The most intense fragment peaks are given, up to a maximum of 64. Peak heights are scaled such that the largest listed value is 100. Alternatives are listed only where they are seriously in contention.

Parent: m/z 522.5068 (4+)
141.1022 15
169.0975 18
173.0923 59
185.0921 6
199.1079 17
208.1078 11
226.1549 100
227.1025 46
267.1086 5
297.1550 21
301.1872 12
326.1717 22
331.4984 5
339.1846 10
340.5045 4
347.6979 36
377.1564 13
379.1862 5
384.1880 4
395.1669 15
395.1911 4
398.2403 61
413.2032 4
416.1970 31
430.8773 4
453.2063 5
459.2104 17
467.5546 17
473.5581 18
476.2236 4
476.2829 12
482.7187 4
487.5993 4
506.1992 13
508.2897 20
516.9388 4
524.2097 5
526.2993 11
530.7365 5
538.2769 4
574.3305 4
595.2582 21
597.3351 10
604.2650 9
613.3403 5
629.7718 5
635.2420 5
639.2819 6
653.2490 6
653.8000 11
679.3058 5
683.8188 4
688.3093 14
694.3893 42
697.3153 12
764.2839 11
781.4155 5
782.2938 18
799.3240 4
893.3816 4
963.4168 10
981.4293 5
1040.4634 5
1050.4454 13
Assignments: internal AP-CO (141.1022); internal AP (169.0975); y2 (173.0923); internal SP (185.0921); internal PE-CO (199.1079); internal PK (226.1549); internal PE (227.1025); internal HE (267.1086); internal PAQ (297.1550); y3 (301.1872); internal PEV (326.1717); y7-NH3(2+) (339.1846); y7(2+) (347.6979); b3-H2O (377.1564); internal SPAQ (384.1880); b3 (395.1669); y4 (398.2403); internal PEVS (413.2032); b4-H2O (506.1992); b4 (524.2097); y5 (526.2993); b9-H2O(2+) (530.7365); b10-H2O(2+) (595.2582); y6 (597.3351); b10(2+) (604.2650); b5-H2O (635.2420); b5 (653.2490); b11(2+) (653.8000); b12-H2O(2+) (688.3093); y7 (694.3893); b12(2+) (697.3153); b6-H2O (764.2839); y8 (781.4155); b6 (782.2938); b8-H2O (963.4168); b8 (981.4293)
Possible peptides:
* EQHEEEKAPEVSPAQPKPG: 0.99
Explained intensity: 75%; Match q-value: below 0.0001; Protein: Protein PRRC2C (Prrc2c, Q3TLH4); Position in protein: 91-109; Taxon: Mus musculus; Precursor neutral mass: 2085.998 Da; Stretches of unproven order: E1-H3, K7-A8, P9-E10, P18-G19

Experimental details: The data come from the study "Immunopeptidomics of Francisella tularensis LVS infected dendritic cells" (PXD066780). No protease digestion was performed before the peptides were measured. What were the spectra measured on? Q Exactive.